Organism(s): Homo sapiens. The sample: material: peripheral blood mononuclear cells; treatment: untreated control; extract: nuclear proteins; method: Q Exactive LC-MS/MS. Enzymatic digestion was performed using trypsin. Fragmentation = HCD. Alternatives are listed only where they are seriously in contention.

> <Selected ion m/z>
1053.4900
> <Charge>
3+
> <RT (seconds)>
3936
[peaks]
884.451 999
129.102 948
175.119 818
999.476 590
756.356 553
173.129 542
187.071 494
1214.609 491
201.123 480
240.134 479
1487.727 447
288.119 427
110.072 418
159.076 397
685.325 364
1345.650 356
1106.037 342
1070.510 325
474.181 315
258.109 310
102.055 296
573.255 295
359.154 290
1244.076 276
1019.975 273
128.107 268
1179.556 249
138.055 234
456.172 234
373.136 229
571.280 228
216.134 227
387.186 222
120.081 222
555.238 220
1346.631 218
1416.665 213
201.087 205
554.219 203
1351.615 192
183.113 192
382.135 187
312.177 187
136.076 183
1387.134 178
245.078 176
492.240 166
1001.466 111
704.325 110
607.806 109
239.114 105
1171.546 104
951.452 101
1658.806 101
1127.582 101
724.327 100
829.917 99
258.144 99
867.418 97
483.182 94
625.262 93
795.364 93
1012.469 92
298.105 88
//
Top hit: VTGEADVEFATHEDAVAAMSKDKANMQHR
Est. probability: 0.99
Modifications: none; Molecular formula: C131H208N40O47S2; Precursor error: -2.4 ppm; Bonds covered: 22 of 28; Taxon: Homo sapiens; Observed mass: 3157.448 Da
Explained peaks: 884.451 is y7 | 175.119 is y1 | 999.476 is y8 | 756.356 is y6 | 173.129 is a2 | 187.071 is internal-GE | 1214.609 is y10 | 201.123 is b2 | 240.134 is b3-H2O | 1487.727 is y13 | 288.119 is internal-TGE | 110.072 is Imm-H | 159.076 is internal-TG | 685.325 is y5 | 1345.650 is y11 | 1106.037 is y20^2 | 1070.510 is y19^2 | 258.109 is internal-GEA | 102.055 is Imm-E | 573.255 is b6 | 359.154 is internal-TGEA | 1244.076 is y22^2 | 1019.975 is y18^2 | 1179.556 is y21^2 | 373.136 is internal-GEAD | 571.280 is y4 | 216.134 is internal-SK | 387.186 is b4 | 120.081 is Imm-F | 555.238 is b6-H2O | 1416.665 is y12 | 201.087 is internal-EA | 1351.615 is b26-NH3^2 | 183.113 is b2-H2O | 382.135 is internal-HED | 312.177 is y2 | 245.078 is internal-ED | 1001.466 is b10-H2O | 607.806 is y10^2 | 239.114 is internal-TH | 951.452 is y17^2 | 1127.582 is y9 | 258.144 is b3 | 867.418 is y7-NH3 | 483.182 is internal-THED